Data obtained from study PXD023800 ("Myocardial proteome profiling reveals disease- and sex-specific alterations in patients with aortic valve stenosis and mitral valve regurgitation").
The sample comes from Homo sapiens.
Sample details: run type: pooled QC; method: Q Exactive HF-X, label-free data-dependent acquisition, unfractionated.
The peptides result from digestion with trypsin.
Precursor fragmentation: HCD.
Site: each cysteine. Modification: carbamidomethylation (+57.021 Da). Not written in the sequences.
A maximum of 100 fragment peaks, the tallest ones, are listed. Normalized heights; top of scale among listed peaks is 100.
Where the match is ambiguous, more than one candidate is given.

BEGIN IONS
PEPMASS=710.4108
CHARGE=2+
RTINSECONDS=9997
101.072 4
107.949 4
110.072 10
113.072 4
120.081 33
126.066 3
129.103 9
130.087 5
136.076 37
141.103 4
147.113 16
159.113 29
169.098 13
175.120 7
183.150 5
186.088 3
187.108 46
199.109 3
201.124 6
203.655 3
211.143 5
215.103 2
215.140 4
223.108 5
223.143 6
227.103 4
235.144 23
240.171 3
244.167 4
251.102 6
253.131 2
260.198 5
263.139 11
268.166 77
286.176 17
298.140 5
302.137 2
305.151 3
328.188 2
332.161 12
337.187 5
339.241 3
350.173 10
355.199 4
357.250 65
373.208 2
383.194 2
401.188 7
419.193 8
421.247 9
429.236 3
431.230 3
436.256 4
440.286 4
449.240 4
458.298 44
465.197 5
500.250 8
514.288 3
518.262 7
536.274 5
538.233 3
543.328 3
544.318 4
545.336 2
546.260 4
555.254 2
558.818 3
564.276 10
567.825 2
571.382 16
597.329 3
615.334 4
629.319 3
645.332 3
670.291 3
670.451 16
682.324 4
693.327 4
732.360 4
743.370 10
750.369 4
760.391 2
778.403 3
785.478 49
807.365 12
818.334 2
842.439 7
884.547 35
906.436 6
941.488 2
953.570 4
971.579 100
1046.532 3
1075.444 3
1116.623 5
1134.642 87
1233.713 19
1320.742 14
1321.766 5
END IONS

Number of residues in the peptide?
Its length is 13 residues.

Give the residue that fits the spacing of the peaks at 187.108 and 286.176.
Taking the difference yields 99.068, in agreement with valine (V), residue mass 99.068.

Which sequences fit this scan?
VSVYSVDVITPLK
Chance of being right: 99%
Lower-ranked matches: none

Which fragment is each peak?
147.113 [y1]; 260.198 [y2]; 357.250 [y3]; 458.298 [y4]; 571.382 [y5]; 670.451 [y6]; 785.478 [y7]; 884.547 [y8]; 971.579 [y9]; 1134.642 [y10]; 567.825 [y10++]; 1233.713 [y11]; 1320.742 [y12]; 187.108 [b2]; 286.176 [b3]; 449.240 [b4]; 536.274 [b5]; 750.369 [b7]; 129.103 [y1-H2O]; 130.087 [y1-NH3]; 339.241 [y3-H2O]; 440.286 [y4-H2O]; 953.570 [y9-H2O]; 1116.623 [y10-H2O]; 558.818 [y10-H2O++]; 169.098 [b2-H2O]; 268.166 [b3-H2O]; 431.230 [b4-H2O]; 518.262 [b5-H2O]; 732.360 [b7-H2O]; 159.113 [a2]; 421.247 [a4]; 183.150 [internal-PL-CO]; 199.109 [internal-TP]; 211.143 [internal-PL]; 215.103 [internal-VD]; 215.140 [internal-IT]; 223.108 [internal-YS-CO]; 235.144 [internal-VY-CO]; 251.102 [internal-YS]; 263.139 [internal-VY]; 302.137 [internal-SVD]; 328.188 [internal-DVI]; 332.161 [internal-SVY-H2O]; 350.173 [internal-SVY]; 429.236 [internal-DVIT]; 465.197 [internal-YSVD]; 136.076 [imm. Y]

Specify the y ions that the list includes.
y1, y2, y3, y4, y5, y6, y7, y8, y9, y10, y11 and y12.